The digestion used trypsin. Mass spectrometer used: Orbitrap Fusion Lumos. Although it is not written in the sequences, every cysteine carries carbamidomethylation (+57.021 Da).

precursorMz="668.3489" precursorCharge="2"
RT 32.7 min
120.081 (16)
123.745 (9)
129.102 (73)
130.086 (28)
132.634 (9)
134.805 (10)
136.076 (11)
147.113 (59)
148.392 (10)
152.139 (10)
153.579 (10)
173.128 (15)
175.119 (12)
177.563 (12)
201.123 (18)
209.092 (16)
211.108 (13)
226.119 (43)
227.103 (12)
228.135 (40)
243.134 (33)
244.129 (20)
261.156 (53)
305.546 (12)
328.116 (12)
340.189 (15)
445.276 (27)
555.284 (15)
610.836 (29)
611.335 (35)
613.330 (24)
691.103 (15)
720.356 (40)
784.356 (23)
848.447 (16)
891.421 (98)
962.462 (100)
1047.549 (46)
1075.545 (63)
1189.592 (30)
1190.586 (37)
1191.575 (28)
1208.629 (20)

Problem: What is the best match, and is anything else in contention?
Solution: DLRIDYDALNK
Estimated confidence: confident, 99%

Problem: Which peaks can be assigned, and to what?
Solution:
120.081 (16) none
123.745 (9) none
129.102 (73) y1-H2O
130.086 (28) y1-NH3
132.634 (9) none
134.805 (10) none
136.076 (11) Imm-Y
147.113 (59) y1
148.392 (10) none
152.139 (10) none
153.579 (10) none
173.128 (15) none
175.119 (12) none
177.563 (12) none
201.123 (18) a2
209.092 (16) none
211.108 (13) b2-H2O
226.119 (43) none
227.103 (12) none
228.135 (40) internal LN
243.134 (33) none
244.129 (20) y2-NH3
261.156 (53) y2
305.546 (12) none
328.116 (12) none
340.189 (15) none
445.276 (27) y4
555.284 (15) none
610.836 (29) y10++
611.335 (35) y10++ M+1
613.330 (24) b5
691.103 (15) none
720.356 (40) none
784.356 (23) none
848.447 (16) none
891.421 (98) b7
962.462 (100) b8
1047.549 (46) a9
1075.545 (63) b9
1189.592 (30) b10
1190.586 (37) b10 M+1
1191.575 (28) none
1208.629 (20) none

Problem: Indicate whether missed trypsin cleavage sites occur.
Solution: Total missed: 1 (after R3).

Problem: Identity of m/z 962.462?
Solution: The peak at m/z 962.462 is b8: the first 8 residues (DLRIDYDA), charge 1+.